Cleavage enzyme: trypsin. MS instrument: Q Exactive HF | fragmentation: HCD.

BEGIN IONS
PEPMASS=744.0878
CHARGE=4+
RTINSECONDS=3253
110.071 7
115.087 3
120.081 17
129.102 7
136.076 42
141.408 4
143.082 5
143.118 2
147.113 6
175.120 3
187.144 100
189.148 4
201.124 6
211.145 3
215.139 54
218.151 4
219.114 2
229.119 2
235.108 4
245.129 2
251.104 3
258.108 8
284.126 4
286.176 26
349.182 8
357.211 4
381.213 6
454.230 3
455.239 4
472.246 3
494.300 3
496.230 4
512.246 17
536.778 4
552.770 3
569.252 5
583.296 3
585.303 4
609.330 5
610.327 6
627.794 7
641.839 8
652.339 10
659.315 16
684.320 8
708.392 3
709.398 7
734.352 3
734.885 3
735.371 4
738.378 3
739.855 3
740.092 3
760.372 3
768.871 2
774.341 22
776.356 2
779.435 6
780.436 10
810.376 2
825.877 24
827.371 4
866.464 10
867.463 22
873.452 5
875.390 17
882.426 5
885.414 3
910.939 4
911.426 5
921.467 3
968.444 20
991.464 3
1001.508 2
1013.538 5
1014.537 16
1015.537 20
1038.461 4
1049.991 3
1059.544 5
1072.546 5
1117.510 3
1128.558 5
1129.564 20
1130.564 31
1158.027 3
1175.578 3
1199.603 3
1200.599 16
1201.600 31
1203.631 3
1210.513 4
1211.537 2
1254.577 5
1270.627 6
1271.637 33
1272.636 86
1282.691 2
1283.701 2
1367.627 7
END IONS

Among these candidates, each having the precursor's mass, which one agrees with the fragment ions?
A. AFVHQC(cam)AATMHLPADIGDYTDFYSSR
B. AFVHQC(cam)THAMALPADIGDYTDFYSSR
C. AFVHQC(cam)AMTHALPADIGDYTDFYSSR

Candidate A, AFVHQC(cam)AATMHLPADIGDYTDFYSSR.

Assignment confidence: 0.99
Marked peaks:
  136.076 Y immonium
  825.877 b15(2+)
  774.341 y6
  968.444 b18(2+)
  875.390 y7
  512.246 y4
  120.081 F immonium
  659.315 y5
  684.320 b12(2+)
  349.182 y3
  110.071 H immonium
  1367.627 b12
  882.426 b16(2+)
  1038.461 y8
  455.239 b4
  1210.513 y10
  910.939 b17(2+)
  284.126 int. PAD
  1158.027 b21(2+)
  175.120 y1
  1049.991 b19(2+)
  1117.510 b10
  454.230 int. PADIG
  583.296 b5
  885.414 b8
  245.129 y2-NH3
  219.114 b2
Further peaks fit a co-eluting peptide: TIAADFSAVDIYAK, 2+, precursor 742.88. Ions: y1 147.113, b2 215.139, y2 218.151, b3 286.176, b4 357.211, y3 381.213, y4 494.300, y6 708.392, y7 779.435, y8 866.464, y9 1013.538, y10 1128.558, y12 1270.627